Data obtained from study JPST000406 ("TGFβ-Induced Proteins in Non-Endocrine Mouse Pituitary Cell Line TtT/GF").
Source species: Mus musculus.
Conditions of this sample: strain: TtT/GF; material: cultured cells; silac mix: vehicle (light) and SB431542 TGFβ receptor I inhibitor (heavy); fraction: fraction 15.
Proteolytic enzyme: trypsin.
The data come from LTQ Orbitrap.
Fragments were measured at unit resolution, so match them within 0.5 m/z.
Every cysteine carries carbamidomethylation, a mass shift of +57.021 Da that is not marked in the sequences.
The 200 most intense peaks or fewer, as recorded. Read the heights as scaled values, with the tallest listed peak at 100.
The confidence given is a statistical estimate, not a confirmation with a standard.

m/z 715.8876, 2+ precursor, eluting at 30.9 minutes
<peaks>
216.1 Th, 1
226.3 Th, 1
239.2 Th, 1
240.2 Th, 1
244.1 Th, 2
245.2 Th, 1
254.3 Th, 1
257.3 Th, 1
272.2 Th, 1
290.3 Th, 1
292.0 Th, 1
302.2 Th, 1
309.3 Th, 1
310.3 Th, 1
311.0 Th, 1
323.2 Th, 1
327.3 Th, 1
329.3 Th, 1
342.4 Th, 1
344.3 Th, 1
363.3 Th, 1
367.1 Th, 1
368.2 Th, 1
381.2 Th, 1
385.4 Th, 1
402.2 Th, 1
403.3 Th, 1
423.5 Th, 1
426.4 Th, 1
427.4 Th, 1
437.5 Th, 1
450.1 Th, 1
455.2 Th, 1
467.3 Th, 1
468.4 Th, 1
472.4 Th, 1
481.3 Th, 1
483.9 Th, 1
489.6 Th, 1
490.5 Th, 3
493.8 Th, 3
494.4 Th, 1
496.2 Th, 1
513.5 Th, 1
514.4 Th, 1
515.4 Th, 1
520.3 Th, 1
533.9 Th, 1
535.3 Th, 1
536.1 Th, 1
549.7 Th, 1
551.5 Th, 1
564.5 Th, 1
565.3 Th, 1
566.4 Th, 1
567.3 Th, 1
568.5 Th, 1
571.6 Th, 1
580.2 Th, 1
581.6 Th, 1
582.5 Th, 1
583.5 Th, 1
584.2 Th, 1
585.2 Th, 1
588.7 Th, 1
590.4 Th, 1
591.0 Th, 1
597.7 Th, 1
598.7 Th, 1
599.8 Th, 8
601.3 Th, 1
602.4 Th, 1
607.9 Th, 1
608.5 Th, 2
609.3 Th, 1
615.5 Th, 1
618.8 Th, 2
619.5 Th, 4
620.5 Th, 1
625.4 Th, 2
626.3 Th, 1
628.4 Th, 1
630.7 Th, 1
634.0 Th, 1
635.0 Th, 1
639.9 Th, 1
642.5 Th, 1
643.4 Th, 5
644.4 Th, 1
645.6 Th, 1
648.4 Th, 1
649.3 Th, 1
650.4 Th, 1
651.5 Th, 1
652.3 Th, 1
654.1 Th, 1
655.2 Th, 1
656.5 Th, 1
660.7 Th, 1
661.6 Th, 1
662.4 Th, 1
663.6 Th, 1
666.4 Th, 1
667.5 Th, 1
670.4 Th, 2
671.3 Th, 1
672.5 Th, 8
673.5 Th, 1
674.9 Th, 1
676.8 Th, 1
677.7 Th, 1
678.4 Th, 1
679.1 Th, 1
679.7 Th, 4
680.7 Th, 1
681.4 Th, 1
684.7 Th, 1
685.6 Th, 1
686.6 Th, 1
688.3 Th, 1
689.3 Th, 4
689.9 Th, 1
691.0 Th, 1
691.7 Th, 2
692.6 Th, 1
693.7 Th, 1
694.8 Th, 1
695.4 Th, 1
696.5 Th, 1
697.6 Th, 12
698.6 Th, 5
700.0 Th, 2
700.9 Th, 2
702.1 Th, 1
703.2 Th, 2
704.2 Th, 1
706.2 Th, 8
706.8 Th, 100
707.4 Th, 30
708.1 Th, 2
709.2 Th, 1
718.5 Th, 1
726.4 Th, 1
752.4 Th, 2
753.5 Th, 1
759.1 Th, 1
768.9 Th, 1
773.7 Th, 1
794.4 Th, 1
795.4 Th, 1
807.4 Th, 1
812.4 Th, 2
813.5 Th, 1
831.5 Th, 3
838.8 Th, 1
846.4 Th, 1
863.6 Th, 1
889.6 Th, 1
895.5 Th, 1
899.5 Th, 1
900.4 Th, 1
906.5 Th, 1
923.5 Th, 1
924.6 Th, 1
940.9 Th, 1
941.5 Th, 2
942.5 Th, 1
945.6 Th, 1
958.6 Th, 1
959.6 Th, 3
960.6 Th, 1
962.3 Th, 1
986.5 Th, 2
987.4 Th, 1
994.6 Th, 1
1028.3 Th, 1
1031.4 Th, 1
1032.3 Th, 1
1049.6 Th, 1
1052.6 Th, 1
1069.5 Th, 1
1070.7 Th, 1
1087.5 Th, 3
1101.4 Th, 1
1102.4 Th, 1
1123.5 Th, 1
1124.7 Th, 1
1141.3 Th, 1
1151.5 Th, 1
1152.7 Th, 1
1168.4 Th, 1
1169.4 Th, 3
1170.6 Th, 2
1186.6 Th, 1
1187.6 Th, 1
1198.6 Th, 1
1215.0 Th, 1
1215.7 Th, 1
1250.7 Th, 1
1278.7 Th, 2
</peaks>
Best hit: SQQQQLVESLHK[Label:13C(6)] 99%
Modified residues: a heavy SILAC label on K12
Molecular formula: C54[13C]6H101N19O21
Error: -1.0 ppm
Explained intensity: 43%
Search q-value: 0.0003
Precursor neutral mass: 1429.761 Da
Peak annotations: 706.8 (precursor-H2O++); 672.5 (y11++); 599.8 (y10-H2O++ or y10-NH3++); 619.5 (y5); 490.5 (y4); 831.5 (y7); 1087.5 (y9); 959.6 (y8); 608.5 (y10++); 1278.7 (b11); 812.4 (b7); 620.5 (y5 isotope); 813.5 (b7 isotope); 960.6 (y8 isotope)